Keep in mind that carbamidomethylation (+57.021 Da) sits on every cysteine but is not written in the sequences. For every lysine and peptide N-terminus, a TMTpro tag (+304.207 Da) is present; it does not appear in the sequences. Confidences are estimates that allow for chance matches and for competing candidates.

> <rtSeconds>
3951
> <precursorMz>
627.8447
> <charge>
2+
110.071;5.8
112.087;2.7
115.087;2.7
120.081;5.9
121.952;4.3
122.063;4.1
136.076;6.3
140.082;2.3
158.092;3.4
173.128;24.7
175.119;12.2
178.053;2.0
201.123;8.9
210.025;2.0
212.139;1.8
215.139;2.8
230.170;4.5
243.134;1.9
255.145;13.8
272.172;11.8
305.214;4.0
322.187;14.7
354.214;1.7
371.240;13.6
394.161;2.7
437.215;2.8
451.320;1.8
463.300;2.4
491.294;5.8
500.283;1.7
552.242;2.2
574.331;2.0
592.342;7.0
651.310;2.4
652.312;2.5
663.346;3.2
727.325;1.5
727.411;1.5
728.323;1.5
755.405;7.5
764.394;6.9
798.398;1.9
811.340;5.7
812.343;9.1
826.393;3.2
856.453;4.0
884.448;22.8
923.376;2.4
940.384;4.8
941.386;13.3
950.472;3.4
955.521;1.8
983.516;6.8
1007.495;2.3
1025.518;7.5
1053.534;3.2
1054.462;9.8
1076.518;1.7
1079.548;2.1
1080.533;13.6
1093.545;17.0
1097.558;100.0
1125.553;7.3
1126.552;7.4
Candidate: WTYEVPR (prob. 99%)
Calculated mass: 1253.6729 Da; Explained intensity: 31%; Backbone bonds with an ion: 6 of 6; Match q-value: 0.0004; Source protein: UDP-glucuronosyltransferase (Ugt2b36, Q3UEP4); Protein positions: 97-103; Species: Mus musculus; Order not fixed by the main ion series: none
Peak labels: 884.448 is b4, 255.145 is y2-NH3, 371.240 is y3, 175.119 is y1, 272.172 is y2, 755.405 is b3, 592.342 is b2, 764.394 is y6, 983.516 is b5, 136.076 is imm Y, 491.294 is b1, 305.214 is intact tag, 856.453 is a4, 158.092 is y1-NH3, 663.346 is y5, 394.161 is TYE internal, 112.087 is imm R-NH3, 463.300 is a1, 574.331 is b2-H2O, 955.521 is a5, 354.214 is y3-NH3, 500.283 is y4, 727.411 is a3

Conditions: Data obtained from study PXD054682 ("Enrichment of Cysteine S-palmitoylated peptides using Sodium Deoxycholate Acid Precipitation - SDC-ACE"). Organisms in this study: Acyrthosiphon pisum and Mus musculus. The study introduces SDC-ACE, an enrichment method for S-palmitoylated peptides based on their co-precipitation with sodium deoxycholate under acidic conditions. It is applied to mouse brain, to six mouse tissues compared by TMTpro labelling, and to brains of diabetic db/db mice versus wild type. Carbonate membrane enrichment, NEM blocking of free cysteines, Lys-C/trypsin digestion, TMTpro labelling, SDC acid precipitation, DTT de-palmitoylation and iodoacetamide alkylation, high-pH RP fractionation into 20 fractions; nanoLC C18, Orbitrap Exploris 480, HCD. Experimental condition: material: tissue membrane protein fraction (pooled TMT mix of six tissues); tmt channels: kidney, heart, brain, liver, brown adipose tissue, white adipose tissue (2 replicates each), tissue mixture; extract: SDC-ACE enriched de-palmitoylated peptides; method: TMTpro labelling, high pH RP fractionation, Orbitrap Exploris 480, HCD; fraction: high pH fraction 04. Peptides were produced with trypsin as the protease. How were the ions fragmented? By HCD.